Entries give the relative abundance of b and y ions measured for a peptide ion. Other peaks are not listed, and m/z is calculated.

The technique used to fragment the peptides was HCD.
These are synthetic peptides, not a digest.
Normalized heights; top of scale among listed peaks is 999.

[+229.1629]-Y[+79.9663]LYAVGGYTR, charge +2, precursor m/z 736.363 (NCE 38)
175.119 ; intensité 939 "y1"
276.167 ; intensité 190 "y2"
439.230 ; intensité 90 "y3"
473.200 ; intensité 709 "b1"
496.251 ; intensité 150 "y4"
553.273 ; intensité 559 "y5"
586.284 ; intensité 340 "b2"
652.341 ; intensité 310 "y6"
723.378 ; intensité 440 "y7"
749.347 ; intensité 709 "b3"
820.384 ; intensité 999 "b4"
886.442 ; intensité 390 "y8"
919.453 ; intensité 460 "b5"
976.474 ; intensité 200 "b6"
999.526 ; intensité 340 "y9"
1033.496 ; intensité 330 "b7"
1196.559 ; intensité 90 "b8"

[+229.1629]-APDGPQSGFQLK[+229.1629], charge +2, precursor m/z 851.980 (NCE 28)
301.207 ; intensité 785 "b1"
376.276 ; intensité 285 "y1"
489.360 ; intensité 143 "y2"
513.287 ; intensité 999 "b3"
617.418 ; intensité 71 "y3"
701.880 ; intensité 357 "y11++"
821.508 ; intensité 143 "y5"
908.540 ; intensité 71 "y6"
1190.673 ; intensité 285 "y9"
1402.753 ; intensité 143 "y11"

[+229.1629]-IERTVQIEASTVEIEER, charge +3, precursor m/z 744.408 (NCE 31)
175.119 ; intensité 441 "y1"
304.162 ; intensité 676 "y2"
314.703 ; intensité 29 "b3++"
343.254 ; intensité 88 "b1"
365.226 ; intensité 88 "b4++"
414.761 ; intensité 29 "b5++"
433.204 ; intensité 59 "y3"
472.297 ; intensité 59 "b2"
478.790 ; intensité 176 "b6++"
535.332 ; intensité 118 "b7++"
546.288 ; intensité 294 "y4"
599.853 ; intensité 500 "b8++"
635.372 ; intensité 235 "b9++"
675.331 ; intensité 147 "y5"
678.888 ; intensité 617 "b10++"
729.412 ; intensité 411 "b11++"
774.399 ; intensité 147 "y6"
778.946 ; intensité 235 "b12++"
843.467 ; intensité 999 "b13++"
875.447 ; intensité 176 "y7"
880.463 ; intensité 88 "y15++"
900.009 ; intensité 264 "b14++"
944.984 ; intensité 88 "y16++"
962.479 ; intensité 294 "y8"
964.531 ; intensité 705 "b15++"
1029.052 ; intensité 353 "b16++"
1033.516 ; intensité 353 "y9"
1069.657 ; intensité 29 "b7"
1162.559 ; intensité 294 "y10"
1275.643 ; intensité 118 "y11"
1356.768 ; intensité 88 "b10"
1403.701 ; intensité 29 "y12"
1502.770 ; intensité 29 "y13"

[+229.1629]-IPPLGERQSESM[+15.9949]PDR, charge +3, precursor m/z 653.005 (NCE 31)
175.119 ; intensité 624 "y1"
343.254 ; intensité 999 "b1"
387.199 ; intensité 89 "y3"
440.307 ; intensité 36 "b2"
496.808 ; intensité 143 "b7++"
560.837 ; intensité 36 "b8++"
561.254 ; intensité 89 "y9++"
604.353 ; intensité 18 "b9++"
621.266 ; intensité 71 "y5"
650.444 ; intensité 71 "b4"
668.875 ; intensité 214 "b10++"
707.465 ; intensité 54 "b5"
712.391 ; intensité 107 "b11++"
759.354 ; intensité 36 "y13++"
785.908 ; intensité 178 "b12++"
807.881 ; intensité 892 "y14++"
836.508 ; intensité 89 "b6"
837.341 ; intensité 54 "y7"
891.948 ; intensité 321 "b14++"
965.399 ; intensité 54 "y8"

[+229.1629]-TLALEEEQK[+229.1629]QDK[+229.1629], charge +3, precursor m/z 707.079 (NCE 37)
331.218 ; intensité 579 "b1"
376.276 ; intensité 999 "y1"
444.302 ; intensité 421 "b2"
488.813 ; intensité 105 "y4++"
491.303 ; intensité 210 "y2"
515.339 ; intensité 579 "b3"
552.843 ; intensité 210 "y5++"
617.364 ; intensité 210 "y6++"
619.361 ; intensité 315 "y3"
628.423 ; intensité 315 "b4"
681.885 ; intensité 158 "y7++"
746.406 ; intensité 105 "y8++"
750.937 ; intensité 105 "b9++"
757.466 ; intensité 263 "b5"
802.948 ; intensité 158 "y9++"
814.967 ; intensité 53 "b10++"
838.467 ; intensité 210 "y10++"
872.480 ; intensité 315 "b11++"
886.508 ; intensité 210 "b6"
895.009 ; intensité 158 "y11++"
976.619 ; intensité 53 "y4"
1015.551 ; intensité 158 "b7"
1143.609 ; intensité 53 "b8"